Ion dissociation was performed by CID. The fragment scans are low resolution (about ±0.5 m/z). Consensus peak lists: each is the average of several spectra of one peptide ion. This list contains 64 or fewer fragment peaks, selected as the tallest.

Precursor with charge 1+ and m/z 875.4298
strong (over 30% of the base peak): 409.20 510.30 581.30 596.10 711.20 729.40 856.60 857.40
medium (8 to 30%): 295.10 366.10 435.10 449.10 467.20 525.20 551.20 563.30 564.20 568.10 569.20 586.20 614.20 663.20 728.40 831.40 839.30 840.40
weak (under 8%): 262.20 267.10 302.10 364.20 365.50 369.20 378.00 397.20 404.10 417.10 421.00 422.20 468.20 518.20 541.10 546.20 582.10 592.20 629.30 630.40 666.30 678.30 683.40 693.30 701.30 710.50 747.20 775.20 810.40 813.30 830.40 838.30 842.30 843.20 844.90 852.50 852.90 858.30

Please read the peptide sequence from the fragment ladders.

The precursor m/z of 875.4298 at charge 1+ translates to a neutral mass of 874.423 Da.

Series: y; read from: C-terminus; start: water plus a proton (19.018):
y? 409.20: +390.18 = a gap (residues unknown)
y? 510.30: +101.10 = T
y? 581.30: +71.00 = A
y? 728.40: +147.10 = F
The gap from the last y ion to the whole peptide (MH+) is 147.03, which corresponds to F

b series | from N-terminus | start H+ (1.007):
b2 295.10: +294.09 = a gap, perhaps F + F, or F + M(+15.99), or M + Y, or M(+15.99) + M(+15.99)
b3 366.10: +71.00 = A
b4 467.20: +101.10 = T
b5 614.20: +147.00 = F
b6 729.40: +115.20 = D
Whole peptide (MH+, less water) minus the last b ion: 128.02 = K/Q

Peptide: FFATFDK | calculated mass: 874.423 Da. These steps cannot tell K from Q.

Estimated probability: 0.99
Peak labels:
* 409.20 = y3
* 510.30 = y4
* 581.30 = y5
* 728.40 = y6
* 295.10 = b2
* 366.10 = b3
* 467.20 = b4
* 614.20 = b5
* 729.40 = b6
* 563.30 = y5-18
* 267.10 = a2
* 586.20 = a5
* 857.40 = precursor-18